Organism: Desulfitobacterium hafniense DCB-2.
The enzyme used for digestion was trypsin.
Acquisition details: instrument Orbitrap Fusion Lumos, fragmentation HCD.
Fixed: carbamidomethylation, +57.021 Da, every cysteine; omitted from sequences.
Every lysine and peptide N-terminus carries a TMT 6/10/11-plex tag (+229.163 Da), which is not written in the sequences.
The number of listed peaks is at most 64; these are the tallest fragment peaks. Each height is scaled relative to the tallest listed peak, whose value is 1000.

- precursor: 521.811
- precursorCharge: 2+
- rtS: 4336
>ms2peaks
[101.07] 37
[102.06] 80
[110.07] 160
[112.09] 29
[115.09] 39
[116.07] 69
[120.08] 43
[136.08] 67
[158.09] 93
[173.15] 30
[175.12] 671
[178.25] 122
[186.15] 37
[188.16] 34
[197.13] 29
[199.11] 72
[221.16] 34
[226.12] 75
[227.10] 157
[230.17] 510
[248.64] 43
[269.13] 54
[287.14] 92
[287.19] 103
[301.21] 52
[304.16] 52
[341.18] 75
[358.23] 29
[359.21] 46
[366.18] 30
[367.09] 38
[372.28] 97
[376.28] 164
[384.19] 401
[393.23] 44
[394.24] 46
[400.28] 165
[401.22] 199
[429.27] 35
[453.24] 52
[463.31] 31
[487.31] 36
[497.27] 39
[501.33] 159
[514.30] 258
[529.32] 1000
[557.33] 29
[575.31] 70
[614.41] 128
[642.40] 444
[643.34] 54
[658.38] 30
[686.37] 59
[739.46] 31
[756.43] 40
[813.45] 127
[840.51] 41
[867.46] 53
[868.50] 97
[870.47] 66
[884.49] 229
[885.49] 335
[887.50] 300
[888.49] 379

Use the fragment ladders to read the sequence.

Precursor: m/z 521.811; charge: 2+; neutral mass: 1041.607 Da.

In the y series, reading runs from the C-terminus and begins at water plus a proton (19.018):
y1 175.12: +156.10 = R
y2 304.16: +129.04 = E
y3 401.22: +97.06 = P
y4 514.30: +113.08 = L/I
y5 643.34: +129.04 = E
y6 756.43: +113.09 = L/I
Last y -> MH+ (whole peptide): 286.18 = G with the terminal +229.16

Beginning at a proton (1.007), read the b ions from the N-terminus:
b1 287.19: +286.18 = G with the terminal +229.16
b2 400.28: +113.09 = L/I
b3 529.32: +129.04 = E
b4 642.40: +113.08 = L/I
b5 739.46: +97.06 = P
b6 868.50: +129.04 = E
The whole peptide (MH+ - H2O) lies 156.10 above the last b ion, matching R

So the match is GLEIPER, and its mass works out to 1041.602 Da. The steps do not tell L from I, so the letters chosen there are not shown by the ladders.

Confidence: 0.99
Assignments: 102.06 imm. E; 112.09 imm. R-NH3; 158.09 y_1-NH3+; 175.12 y_1+; 199.11 int. PE-CO; 227.10 int. PE; 230.17 tag ion; 287.14 y_2-NH3+; 287.19 b_1+; 304.16 y_2+; 372.28 a_2+; 384.19 y_3-NH3+; 400.28 b_2+; 401.22 y_3+; 497.27 y_4-NH3+; 501.33 a_3+; 514.30 y_4+; 529.32 b_3+; 614.41 a_4+; 642.40 b_4+; 643.34 y_5+; 739.46 b_5+; 756.43 y_6+; 840.51 a_6+; 868.50 b_6+